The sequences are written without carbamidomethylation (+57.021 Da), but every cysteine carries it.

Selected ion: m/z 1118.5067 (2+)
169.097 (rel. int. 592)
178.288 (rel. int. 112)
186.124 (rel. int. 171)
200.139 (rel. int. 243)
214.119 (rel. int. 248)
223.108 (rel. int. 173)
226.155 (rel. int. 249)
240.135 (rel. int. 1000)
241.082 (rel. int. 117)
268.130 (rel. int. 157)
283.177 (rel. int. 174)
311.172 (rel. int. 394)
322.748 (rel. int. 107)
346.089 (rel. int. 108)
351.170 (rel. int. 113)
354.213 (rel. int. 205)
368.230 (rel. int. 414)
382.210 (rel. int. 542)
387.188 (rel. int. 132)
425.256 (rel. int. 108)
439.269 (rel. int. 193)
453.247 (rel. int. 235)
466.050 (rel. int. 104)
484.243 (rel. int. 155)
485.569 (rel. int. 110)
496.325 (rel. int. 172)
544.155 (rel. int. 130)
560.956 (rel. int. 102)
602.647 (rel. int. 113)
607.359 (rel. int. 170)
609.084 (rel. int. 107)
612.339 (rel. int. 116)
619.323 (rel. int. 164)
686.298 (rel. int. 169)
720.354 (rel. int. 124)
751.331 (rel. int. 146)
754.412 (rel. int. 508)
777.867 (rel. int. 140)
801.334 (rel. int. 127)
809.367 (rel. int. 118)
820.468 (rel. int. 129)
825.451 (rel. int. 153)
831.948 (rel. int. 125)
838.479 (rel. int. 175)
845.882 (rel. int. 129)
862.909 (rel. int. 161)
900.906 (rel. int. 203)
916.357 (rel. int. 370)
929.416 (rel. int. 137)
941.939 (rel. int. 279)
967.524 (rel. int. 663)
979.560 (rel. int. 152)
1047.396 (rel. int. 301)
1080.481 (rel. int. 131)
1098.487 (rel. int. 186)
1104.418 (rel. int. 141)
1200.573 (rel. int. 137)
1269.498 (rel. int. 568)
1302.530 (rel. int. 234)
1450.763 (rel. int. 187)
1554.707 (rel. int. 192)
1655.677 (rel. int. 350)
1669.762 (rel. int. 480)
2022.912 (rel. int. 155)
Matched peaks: 223.108 is y_2; 1269.498 is y_11; 1655.677 is y_14; 2022.912 is y_18; 214.119 is b_3; 311.172 is b_4; 382.210 is b_5; 453.247 is b_6; 838.479 is b_9; 967.524 is b_10; 1450.763 is b_14; 941.939 is b_18++; 820.468 is b_9-H2O; 186.124 is a_3; 283.177 is a_4; 354.213 is a_5; 240.135 is internal-AAP; 346.089 is internal-DDD; 368.230 is internal-PAAK; 387.188 is internal-KEE; 484.243 is internal-KEEP; 496.325 is internal-PAAKK; 686.298 is internal-PKEESD
What it could be:
#1 AAAPAAKKEEPKEESDDDMGF 99%
Modifications: none; Theoretical neutral mass: 2235.0001 Da; Mass error: -0.6 ppm; Backbone bonds with an ion: 10 of 20; From protein: Large ribosomal subunit protein uL10 (rplp-0, Q93572); Protein's organism: Caenorhabditis elegans; Termini: one end was not made by the enzyme; Order not fixed by the main ion series: K8-E9, P11-E14, S15-D18, G20-F21

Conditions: The sample originates from Caenorhabditis elegans. Sample details: strain: syp-4::ha(ie29); gfp::cosa-1(meIs8); genotype: HA-tagged SYP-4, GFP-tagged COSA-1; material: meiotic nuclei from germline; time: young adult (48 hours after L1); medium: peptone-enriched nematode growth medium with E. coli OP50; treatment: bait: anti-HA antibody (SYP-4::HA); extract: anti-HA immunoprecipitation, in-gel digestion. Proteins were cut into peptides with chymotrypsin.